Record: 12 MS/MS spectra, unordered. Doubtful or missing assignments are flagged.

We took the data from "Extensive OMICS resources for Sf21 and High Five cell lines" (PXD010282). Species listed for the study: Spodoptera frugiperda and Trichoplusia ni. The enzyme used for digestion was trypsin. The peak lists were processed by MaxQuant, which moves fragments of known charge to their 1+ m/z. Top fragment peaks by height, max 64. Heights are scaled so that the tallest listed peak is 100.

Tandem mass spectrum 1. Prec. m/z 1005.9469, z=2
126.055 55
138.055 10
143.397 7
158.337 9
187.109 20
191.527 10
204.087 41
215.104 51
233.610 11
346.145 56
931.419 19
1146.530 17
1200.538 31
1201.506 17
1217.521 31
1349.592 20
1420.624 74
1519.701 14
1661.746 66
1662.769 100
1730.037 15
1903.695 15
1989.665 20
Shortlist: unknown
Observed mass: 2009.879 Da

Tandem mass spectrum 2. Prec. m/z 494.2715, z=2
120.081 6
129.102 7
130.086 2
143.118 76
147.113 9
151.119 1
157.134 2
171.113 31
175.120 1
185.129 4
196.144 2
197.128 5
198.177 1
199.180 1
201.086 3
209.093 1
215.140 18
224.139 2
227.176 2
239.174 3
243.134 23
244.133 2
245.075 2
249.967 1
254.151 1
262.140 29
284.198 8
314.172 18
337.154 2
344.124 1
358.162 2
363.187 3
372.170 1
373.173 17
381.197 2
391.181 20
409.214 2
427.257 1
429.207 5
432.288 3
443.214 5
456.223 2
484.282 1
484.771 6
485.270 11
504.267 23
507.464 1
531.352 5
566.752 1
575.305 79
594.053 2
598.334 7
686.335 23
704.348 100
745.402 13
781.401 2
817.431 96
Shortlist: no peptide assigned
Observed mass: 986.528 Da

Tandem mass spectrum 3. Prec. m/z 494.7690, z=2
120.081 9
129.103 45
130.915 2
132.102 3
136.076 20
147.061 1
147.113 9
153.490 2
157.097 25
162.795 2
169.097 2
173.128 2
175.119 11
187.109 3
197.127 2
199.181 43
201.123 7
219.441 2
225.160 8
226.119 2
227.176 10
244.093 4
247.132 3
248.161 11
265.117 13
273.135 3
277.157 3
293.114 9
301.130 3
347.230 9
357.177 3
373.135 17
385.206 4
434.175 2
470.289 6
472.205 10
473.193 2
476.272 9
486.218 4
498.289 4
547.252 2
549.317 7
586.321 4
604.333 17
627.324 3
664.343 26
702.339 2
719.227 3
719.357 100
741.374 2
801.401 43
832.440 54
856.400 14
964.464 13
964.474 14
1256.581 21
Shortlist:
* VGIDLQTDK [70%]
* another sequence or form [30%]
Observed mass: 987.523 Da
Fragment annotation: y1 (147.113) | y5 (604.333) | y6 (719.357) | y7 (832.440) | b2 (157.097) | b4 (385.206) | b5 (498.289) | y5-H2O (586.321) | y6-NH3 (702.339) | a2 (129.103) | int. DLQ (357.177)

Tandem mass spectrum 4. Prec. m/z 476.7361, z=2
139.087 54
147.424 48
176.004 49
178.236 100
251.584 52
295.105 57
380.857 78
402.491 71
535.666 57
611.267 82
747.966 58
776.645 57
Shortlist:
* EVLTTM(ox)DK [45%]
* another sequence or form [55%]
Observed mass: 951.458 Da
Fragment annotation: y5 (611.267)

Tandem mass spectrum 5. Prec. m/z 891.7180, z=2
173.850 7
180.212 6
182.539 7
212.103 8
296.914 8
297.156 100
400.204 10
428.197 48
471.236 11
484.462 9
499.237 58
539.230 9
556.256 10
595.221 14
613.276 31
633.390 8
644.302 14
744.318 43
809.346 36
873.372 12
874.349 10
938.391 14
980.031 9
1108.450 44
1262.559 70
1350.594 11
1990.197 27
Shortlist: no peptide assigned
Observed mass: 1781.421 Da

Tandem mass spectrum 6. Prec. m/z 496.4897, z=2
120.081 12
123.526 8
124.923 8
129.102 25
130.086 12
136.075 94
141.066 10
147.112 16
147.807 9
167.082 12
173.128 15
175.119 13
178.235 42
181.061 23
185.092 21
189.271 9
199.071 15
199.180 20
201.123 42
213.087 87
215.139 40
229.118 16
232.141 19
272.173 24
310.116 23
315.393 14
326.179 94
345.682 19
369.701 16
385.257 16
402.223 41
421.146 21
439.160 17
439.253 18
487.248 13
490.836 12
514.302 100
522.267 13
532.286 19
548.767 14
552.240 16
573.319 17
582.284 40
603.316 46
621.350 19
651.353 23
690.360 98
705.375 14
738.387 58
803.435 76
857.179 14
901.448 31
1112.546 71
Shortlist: unidentified
Observed mass: 990.965 Da

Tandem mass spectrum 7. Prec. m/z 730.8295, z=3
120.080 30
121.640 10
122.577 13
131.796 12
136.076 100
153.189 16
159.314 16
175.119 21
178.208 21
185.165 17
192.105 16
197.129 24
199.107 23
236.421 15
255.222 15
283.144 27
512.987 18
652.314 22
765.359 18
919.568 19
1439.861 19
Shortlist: unidentified
Observed mass: 2189.467 Da

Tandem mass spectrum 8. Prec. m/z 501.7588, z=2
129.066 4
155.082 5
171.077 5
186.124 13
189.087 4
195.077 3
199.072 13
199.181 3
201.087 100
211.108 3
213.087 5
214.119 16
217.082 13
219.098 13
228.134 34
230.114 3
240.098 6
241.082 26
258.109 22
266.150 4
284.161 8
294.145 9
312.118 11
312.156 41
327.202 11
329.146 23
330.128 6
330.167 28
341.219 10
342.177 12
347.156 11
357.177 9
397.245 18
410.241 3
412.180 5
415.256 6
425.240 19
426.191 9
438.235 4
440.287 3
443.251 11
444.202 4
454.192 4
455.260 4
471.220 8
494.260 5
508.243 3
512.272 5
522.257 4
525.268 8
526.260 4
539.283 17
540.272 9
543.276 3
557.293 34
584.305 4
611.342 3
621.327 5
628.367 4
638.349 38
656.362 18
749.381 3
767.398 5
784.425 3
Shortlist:
* ESIINVQEA [90%]
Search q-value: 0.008
Protein match: Adenylosuccinate synthetase (LOC113504856, A0A7E5WS57)
Observed mass: 1001.503 Da
Residues the ladder does not order: E1-S2, E8-A9
Fragment annotation: y2 (219.098) | y3 (347.156) | b2 (217.082) | b3 (330.167) | b4 (443.251) | b5 (557.293) | b6 (656.362) | b7 (784.425) | y2-H2O (201.087) | y3-H2O (329.146) | y3-NH3 (330.128) | b2-H2O (199.072) | b3-H2O (312.156) | b4-H2O (425.240) | b5-H2O (539.283) | b5-NH3 (540.272) | b6-H2O (638.349) | b7-NH3 (767.398) | a2 (189.087) | a4 (415.256) | a6 (628.367) | int. NV-CO (186.124) | int. NV (214.119) | int. IN (228.134) | int. QE-CO (230.114) | int. QE-H2O (240.098) | int. QE (258.109) | int. INV (327.202) | int. IIN (341.219) | int. NVQ (342.177) | int. VQE (357.177) | int. IINV (440.287) | int. INVQ (455.260) | int. NVQE (471.220)

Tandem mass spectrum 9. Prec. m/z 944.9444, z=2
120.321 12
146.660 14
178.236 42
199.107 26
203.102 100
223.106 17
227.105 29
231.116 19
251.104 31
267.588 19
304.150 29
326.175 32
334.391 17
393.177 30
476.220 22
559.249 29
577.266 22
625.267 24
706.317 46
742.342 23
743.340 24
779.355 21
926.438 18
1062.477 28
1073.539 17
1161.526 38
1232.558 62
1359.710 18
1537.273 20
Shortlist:
* VMTPEVAVDDTAGTEPEK [85%]
* another sequence or form [15%]
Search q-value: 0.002
Protein match: Zinc finger protein 431-like (LOC113509044, A0A7E5X4G6)
Observed mass: 1887.874 Da
Residues the ladder does not order: V1-M2, P4-V6, D9-K18
Fragment annotation: y10 (1062.477) | y11 (1161.526) | y12 (1232.558) | y15++ (779.355) | b2 (231.116)

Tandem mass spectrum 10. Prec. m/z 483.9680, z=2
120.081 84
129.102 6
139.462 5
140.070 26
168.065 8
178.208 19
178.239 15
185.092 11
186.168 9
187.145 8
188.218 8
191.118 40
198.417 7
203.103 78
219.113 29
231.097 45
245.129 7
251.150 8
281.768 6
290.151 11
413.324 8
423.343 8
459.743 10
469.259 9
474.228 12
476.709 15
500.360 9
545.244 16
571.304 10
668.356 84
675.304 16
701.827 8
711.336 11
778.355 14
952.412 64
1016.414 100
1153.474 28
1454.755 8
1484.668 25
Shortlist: unknown
Observed mass: 965.921 Da

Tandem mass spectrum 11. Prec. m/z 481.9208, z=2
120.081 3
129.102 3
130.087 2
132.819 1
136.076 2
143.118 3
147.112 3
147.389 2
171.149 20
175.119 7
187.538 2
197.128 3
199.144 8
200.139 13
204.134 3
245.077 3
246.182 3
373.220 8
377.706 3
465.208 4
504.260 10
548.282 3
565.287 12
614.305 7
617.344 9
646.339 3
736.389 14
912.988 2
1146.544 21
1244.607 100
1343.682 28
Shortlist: no peptide assigned
Observed mass: 961.827 Da

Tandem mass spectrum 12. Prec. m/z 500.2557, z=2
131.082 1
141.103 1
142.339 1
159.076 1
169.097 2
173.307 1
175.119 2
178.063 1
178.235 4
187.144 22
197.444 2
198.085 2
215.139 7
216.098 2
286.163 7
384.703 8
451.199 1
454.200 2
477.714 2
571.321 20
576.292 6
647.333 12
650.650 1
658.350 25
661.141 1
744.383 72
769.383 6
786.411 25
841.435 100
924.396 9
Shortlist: no confident match
Observed mass: 998.497 Da